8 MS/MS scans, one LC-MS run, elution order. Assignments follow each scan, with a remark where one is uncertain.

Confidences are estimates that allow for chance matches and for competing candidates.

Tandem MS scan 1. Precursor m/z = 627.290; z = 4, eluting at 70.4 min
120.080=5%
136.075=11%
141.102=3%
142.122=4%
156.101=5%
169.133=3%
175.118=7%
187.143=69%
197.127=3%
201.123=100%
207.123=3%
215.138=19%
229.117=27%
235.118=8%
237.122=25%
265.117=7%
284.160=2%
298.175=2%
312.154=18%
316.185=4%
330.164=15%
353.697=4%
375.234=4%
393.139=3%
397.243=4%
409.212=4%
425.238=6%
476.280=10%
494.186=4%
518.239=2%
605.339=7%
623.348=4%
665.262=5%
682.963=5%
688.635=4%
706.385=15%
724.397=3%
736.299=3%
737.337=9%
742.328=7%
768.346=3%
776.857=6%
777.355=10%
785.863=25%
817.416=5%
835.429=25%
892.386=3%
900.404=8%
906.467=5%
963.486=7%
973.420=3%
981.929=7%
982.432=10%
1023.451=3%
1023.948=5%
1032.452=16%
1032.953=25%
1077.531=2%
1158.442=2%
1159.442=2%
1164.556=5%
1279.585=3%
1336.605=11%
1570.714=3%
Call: DITITYNDPHGDSNGAET[Dehydrated]FTSIR (80%); alternatively none of these (20%)
Neutral mass: 2505.131 Da
Assignments: 175.118 (y1) | 375.234 (y3) | 476.280 (y4) | 623.348 (y5) | 706.385 (y6) | 353.697 (y6^2) | 835.429 (y7) | 906.467 (y8) | 963.486 (y9) | 1077.531 (y10) | 1164.556 (y11) | 1279.585 (y12) | 1336.605 (y13) | 737.337 (y14^2) | 1570.714 (y15) | 785.863 (y15^2) | 900.404 (y17^2) | 981.929 (y18^2) | 1032.452 (y19^2) | 688.635 (y19^3) | 229.117 (b2) | 330.164 (b3) | 605.339 (y5-H2O) | 817.416 (y7-H2O) | 409.212 (y7-H2O^2) | 776.857 (y15-H2O^2) | 777.355 (y15-NH3^2) | 973.420 (y18-NH3^2) | 1023.451 (y19-H2O^2) | 1023.948 (y19-NH3^2) | 312.154 (b3-H2O) | 425.238 (b4-H2O) | 201.123 (a2) | 187.143 (int IT-CO) | 197.127 (int IT-H2O) | 207.123 (int PH-CO) | 215.138 (int IT) | 235.118 (int PH) | 237.122 (int TY-CO) | 265.117 (int TY) | 298.175 (int TIT-H2O) | 316.185 (int TIT) | 393.139 (int YND) | 494.186 (int TYND) | 120.080 (imm(F)) | 136.075 (imm(Y)) | 982.432 (y18^2 M+1) | 1032.953 (y19^2 M+1)

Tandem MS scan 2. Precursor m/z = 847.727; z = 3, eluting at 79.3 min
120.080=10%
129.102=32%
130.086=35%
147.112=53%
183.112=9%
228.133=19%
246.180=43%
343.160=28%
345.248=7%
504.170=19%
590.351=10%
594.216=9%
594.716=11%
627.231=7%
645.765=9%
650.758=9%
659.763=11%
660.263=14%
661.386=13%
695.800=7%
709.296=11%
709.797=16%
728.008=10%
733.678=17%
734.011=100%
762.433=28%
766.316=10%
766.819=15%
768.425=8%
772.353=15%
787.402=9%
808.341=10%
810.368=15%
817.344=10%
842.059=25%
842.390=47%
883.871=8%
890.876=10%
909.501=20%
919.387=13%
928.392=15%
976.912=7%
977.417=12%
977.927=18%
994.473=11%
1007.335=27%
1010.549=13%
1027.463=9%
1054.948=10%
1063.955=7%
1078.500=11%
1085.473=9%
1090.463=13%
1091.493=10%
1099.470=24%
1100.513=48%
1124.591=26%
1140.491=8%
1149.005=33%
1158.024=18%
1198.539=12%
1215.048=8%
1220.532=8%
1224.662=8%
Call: INDPDANNDPTLVNTFTASSAVVK + a calcium ion in place of two protons (+37.947 Da) (site open) (90%)
Neutral mass: 2540.159 Da
Assignments: 147.112 (y1) | 246.180 (y2) | 345.248 (y3) | 590.351 (y6) | 661.386 (y7) | 762.433 (y8) | 909.501 (y9) | 1010.549 (y10) | 1124.591 (y11) | 733.678 (y21^3) | 228.133 (b2) | 343.160 (b3) | 1007.335 (b9) | 129.102 (y1-H2O) | 130.086 (y1-NH3) | 1091.493 (y21-NH3^2) | 1149.005 (y22-NH3^2) | 842.059 (prec-NH3^3) | 120.080 (imm(F)) | 842.390 (prec-NH3^3 M+1)

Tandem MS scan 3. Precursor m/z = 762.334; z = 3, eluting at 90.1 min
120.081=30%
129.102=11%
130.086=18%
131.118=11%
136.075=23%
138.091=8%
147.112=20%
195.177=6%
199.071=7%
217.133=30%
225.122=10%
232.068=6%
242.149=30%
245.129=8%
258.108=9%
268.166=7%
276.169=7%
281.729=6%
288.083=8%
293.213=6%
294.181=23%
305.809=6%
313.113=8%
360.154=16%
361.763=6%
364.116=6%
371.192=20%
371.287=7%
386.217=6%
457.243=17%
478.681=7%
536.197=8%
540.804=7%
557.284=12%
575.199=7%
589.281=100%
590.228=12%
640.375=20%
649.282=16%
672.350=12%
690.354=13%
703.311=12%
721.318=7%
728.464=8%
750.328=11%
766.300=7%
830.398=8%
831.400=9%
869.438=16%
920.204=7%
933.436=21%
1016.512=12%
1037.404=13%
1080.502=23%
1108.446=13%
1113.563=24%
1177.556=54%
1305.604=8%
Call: IQEYDTN[Deamidated]N[Deamidated]GAPFDM[Oxidation]TIYFK (98%)
Mods: deamidation on N7, deamidation on N8 and oxidation on M14; Elemental formula: C103H145N21O36S; Neutral mass: 2283.980 Da
Assignments: 147.112 (y1) | 294.181 (y2) | 457.243 (y3) | 933.436 (y7) | 1080.502 (y8) | 1177.556 (y9) | 589.281 (y9^2) | 1305.604 (y11) | 242.149 (b2) | 371.192 (b3) | 649.282 (b5) | 750.328 (b6) | 1037.404 (b9) | 1108.446 (b10) | 129.102 (y1-H2O) | 130.086 (y1-NH3) | 276.169 (y2-H2O) | 869.438 (y7-CH4SO) | 1016.512 (y8-CH4SO) | 1113.563 (y9-CH4SO) | 557.284 (y9-CH4SO^2) | 225.122 (b2-NH3) | 217.133 (int PF-CO) | 245.129 (int PF) | 258.108 (int QE) | 288.083 (int N[Deamidated]N[Deamidated]G) | 360.154 (int PFD) | 364.116 (int DM[Oxidation]T) | 536.197 (int QEYD) | 721.318 (int PFDM[Oxidation]TI) | 120.081 (imm(F)) | 136.075 (imm(Y))

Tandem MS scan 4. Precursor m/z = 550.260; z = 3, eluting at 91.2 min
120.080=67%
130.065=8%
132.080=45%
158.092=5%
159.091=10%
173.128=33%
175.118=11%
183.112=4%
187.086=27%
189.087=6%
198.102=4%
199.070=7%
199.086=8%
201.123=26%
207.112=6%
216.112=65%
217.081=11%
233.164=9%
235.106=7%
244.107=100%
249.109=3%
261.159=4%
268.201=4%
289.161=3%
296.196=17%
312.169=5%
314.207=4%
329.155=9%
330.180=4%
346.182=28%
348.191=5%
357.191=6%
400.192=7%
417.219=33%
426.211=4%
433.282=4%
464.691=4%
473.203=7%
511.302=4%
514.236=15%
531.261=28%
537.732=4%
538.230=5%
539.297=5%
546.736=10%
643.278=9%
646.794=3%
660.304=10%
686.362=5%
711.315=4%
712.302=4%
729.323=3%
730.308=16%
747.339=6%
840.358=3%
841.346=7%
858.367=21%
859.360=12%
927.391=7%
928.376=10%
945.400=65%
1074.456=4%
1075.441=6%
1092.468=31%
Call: GWLSLFSE[Dehydrated]SENAGNR (50%); alternatively GWLSLFSES[Dehydrated]ENAGNR (35%)
The fragments leave the site open.
Neutral mass: 1647.758 Da
Assignments for the first candidate: 175.118 (y1) | 289.161 (y2) | 346.182 (y3) | 417.219 (y4) | 531.261 (y5) | 660.304 (y6) | 747.339 (y7) | 858.367 (y8) | 945.400 (y9) | 473.203 (y9^2) | 1092.468 (y10) | 546.736 (y10^2) | 646.794 (y12^2) | 244.107 (b2) | 357.191 (b3) | 158.092 (y1-NH3) | 329.155 (y3-NH3) | 400.192 (y4-NH3) | 514.236 (y5-NH3) | 643.278 (y6-NH3) | 729.323 (y7-H2O) | 730.308 (y7-NH3) | 840.358 (y8-H2O) | 841.346 (y8-NH3) | 927.391 (y9-H2O) | 928.376 (y9-NH3) | 464.691 (y9-NH3^2) | 1074.456 (y10-H2O) | 1075.441 (y10-NH3) | 537.732 (y10-H2O^2) | 426.211 (b4-H2O) | 539.297 (b5-H2O) | 686.362 (b6-H2O) | 216.112 (a2) | 173.128 (int LS-CO) | 183.112 (int LS-H2O) | 189.087 (int SE-CO) | 199.070 (int SE[Dehydrated]) | 201.123 (int LS) | 207.112 (int FS-CO) | 217.081 (int SE) | 233.164 (int LF-CO) | 235.106 (int FS) | 261.159 (int LF) | 296.196 (int LSL-H2O) | 314.207 (int LSL) | 330.180 (int SLF-H2O) | 348.191 (int SLF) | 120.080 (imm(F)) | 159.091 (imm(W)) | 538.230 (y10-H2O^2 M+1)

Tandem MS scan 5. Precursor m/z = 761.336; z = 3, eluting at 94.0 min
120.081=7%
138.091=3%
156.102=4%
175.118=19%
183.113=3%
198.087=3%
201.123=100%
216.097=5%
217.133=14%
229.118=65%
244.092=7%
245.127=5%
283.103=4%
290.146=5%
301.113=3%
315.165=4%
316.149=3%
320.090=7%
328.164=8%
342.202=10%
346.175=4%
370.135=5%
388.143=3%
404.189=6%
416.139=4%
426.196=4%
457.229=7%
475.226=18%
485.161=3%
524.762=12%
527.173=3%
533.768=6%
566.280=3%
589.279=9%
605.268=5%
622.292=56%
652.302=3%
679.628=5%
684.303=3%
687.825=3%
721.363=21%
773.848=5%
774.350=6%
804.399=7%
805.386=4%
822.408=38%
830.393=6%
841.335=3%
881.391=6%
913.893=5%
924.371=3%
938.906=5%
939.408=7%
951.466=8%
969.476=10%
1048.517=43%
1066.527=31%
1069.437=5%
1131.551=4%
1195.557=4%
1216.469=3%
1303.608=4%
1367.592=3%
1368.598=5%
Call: DIIDSQGDAGD[Dehydrated]M[Oxidation]PFTVFANDR (55%); alternatively DIIDSQGDAGDM[Oxidation]PFT[Dehydrated]VFANDR (10%); alternatively DIIDS[Dehydrated]QGDAGDM[Oxidation]PFTVFANDR (10%); alternatively DIIDSQGD[Dehydrated]AGDM[Oxidation]PFTVFANDR (5%); alternatively none of these (20%)
The fragments leave the site open.
Neutral mass: 2280.986 Da
Assignments for the first candidate: 175.118 (y1) | 290.146 (y2) | 404.189 (y3) | 475.226 (y4) | 622.292 (y5) | 721.363 (y6) | 822.408 (y7) | 969.476 (y8) | 1066.527 (y9) | 533.768 (y9^2) | 1367.592 (y12) | 684.303 (y12^2) | 229.118 (b2) | 342.202 (b3) | 457.229 (b4) | 1069.437 (b11) | 1216.469 (b12) | 605.268 (y5-NH3) | 804.399 (y7-H2O) | 805.386 (y7-NH3) | 951.466 (y8-H2O) | 1048.517 (y9-H2O) | 524.762 (y9-H2O^2) | 1195.557 (y10-H2O) | 1303.608 (y12-CH4SO) | 652.302 (y12-CH4SO^2) | 201.123 (a2) | 198.087 (int SQ-H2O) | 216.097 (int SQ) | 217.133 (int PF-CO) | 244.092 (int GDA) | 245.127 (int PF) | 301.113 (int QGD) | 316.149 (int IDS) | 328.164 (int PFT-H2O) | 346.175 (int PFT) | 388.143 (int DSQG) | 120.081 (imm(F)) | 1368.598 (y12 M+1)

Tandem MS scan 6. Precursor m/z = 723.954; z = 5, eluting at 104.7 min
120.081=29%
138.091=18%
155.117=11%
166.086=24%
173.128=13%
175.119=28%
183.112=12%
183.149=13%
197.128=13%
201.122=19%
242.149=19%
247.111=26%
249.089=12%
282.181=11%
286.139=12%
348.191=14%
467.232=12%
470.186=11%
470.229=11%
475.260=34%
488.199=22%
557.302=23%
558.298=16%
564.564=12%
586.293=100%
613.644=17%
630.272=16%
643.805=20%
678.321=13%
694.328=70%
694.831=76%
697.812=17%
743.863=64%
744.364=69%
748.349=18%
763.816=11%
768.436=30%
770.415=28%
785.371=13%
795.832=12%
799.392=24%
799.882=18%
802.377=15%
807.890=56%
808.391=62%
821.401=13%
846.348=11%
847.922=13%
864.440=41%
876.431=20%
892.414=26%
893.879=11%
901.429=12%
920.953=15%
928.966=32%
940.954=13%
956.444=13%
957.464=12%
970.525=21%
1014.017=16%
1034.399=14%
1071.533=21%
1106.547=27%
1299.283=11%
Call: NDDGLLGVTASITM[Oxidation]ANGIQ[Deamidated]LQVTDPDRNVDTAQR (55%); alternatively NDDGLLGVTASITM[Oxidation]AN[Deamidated]GIQLQVTDPDRNVDTAQR (30%); alternatively none of these (15%)
The fragments leave the site open.
Neutral mass: 3614.734 Da
Assignments for the first candidate: 175.119 (y1) | 475.260 (y4) | 586.293 (y10^2) | 643.805 (y11^2) | 694.328 (y12^2) | 743.863 (y13^2) | 807.890 (y14^2) | 864.440 (y15^2) | 1014.017 (y18^2) | 1106.547 (y20^2) | 286.139 (int DGL) | 694.831 (y12^2 M+1) | 744.364 (y13^2 M+1) | 808.391 (y14^2 M+1)

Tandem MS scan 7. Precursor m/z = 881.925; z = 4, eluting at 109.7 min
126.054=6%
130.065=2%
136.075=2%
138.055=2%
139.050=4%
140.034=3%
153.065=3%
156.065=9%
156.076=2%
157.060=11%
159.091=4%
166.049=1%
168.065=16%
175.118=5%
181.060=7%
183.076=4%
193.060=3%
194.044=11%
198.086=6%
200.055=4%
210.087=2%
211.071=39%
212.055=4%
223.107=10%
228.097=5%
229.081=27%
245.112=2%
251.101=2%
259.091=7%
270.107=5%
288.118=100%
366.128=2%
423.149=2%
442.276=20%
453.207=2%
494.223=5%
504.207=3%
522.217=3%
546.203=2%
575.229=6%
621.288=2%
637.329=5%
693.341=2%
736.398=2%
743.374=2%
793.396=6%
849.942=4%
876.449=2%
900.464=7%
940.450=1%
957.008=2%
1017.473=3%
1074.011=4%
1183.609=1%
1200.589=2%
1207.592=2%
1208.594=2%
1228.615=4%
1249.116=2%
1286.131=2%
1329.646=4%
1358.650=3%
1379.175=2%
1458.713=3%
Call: DSAFTPAHW[Oxidation]WLYSHFVALPVGWGM[Oxidation]VAIYDR (10%); alternatively DSAFTPAHWW[Oxidation]LYSHFVALPVGWGM[Oxidation]VAIYDR (10%); alternatively DSAFTPAHWWLYSHFVALPVGW[Oxidation]GM[Oxidation]VAIYDR (10%); alternatively none of these (70%)
The fragments leave the site open.
Neutral mass: 3523.671 Da
Assignments for the first candidate: 175.118 (y1) | 453.207 (y3) | 637.329 (y5) | 736.398 (y6) | 940.450 (y8) | 522.217 (b5) | 876.449 (y8-CH4SO) | 504.207 (b5-H2O) | 494.223 (a5) | 136.075 (imm(Y)) | 159.091 (imm(W))

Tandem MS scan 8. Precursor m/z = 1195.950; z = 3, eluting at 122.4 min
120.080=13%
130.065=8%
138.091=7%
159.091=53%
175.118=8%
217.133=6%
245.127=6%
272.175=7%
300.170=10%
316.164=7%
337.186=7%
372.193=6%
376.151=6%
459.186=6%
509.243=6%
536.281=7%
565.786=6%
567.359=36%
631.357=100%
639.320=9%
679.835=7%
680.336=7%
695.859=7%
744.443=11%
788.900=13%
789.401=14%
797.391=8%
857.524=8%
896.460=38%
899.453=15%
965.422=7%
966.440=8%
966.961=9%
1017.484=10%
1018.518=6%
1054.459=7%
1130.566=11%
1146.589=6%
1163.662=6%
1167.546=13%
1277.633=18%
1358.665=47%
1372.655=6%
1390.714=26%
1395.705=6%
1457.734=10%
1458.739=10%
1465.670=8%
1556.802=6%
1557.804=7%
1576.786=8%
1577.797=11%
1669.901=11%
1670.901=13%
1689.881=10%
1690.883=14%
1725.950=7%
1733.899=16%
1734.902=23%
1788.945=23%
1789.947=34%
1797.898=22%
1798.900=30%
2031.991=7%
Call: IFTVHGTNM[Oxidation]LFLWLVPFASGM[Dioxidation]GNYLIPIMVR (20%); alternatively IFTVHGTNM[Oxidation]LFLWLVPFASGMGNYLIPIM[Dioxidation]VR (15%); alternatively none of these (65%)
The fragments leave the site open.
Neutral mass: 3584.828 Da
Assignments for the first candidate: 175.118 (y1) | 1395.705 (y12) | 1797.898 (y16) | 899.453 (y16^2) | 1017.484 (b9) | 509.243 (b9^2) | 1130.566 (b10) | 565.786 (b10^2) | 1277.633 (b11) | 639.320 (b11^2) | 1390.714 (b12) | 695.859 (b12^2) | 1576.786 (b13) | 788.900 (b13^2) | 1689.881 (b14) | 1788.945 (b15) | 1146.589 (y20-NH3^2) | 1457.734 (y25-NH3^2) | 316.164 (int PFA) | 120.080 (imm(F)) | 159.091 (imm(W)) | 789.401 (b13^2 M+1) | 1577.797 (b13 M+1) | 1690.883 (b14 M+1) | 1789.947 (b15 M+1) | 1798.900 (y16 M+1)

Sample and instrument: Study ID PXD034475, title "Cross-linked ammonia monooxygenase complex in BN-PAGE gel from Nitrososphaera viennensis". The sample material stems from Nitrososphaera viennensis EN76. The sample: strain: EN76; material: membrane protein complex (ammonia monooxygenase band); treatment: DSSO cross-linking; medium: freshwater medium with ammonium chloride and pyruvate, continuous culture; extract: DDM membrane extract, BN-PAGE band 7. Cleavage enzyme: trypsin. Fragmentation: HCD; instrument: Q Exactive HF.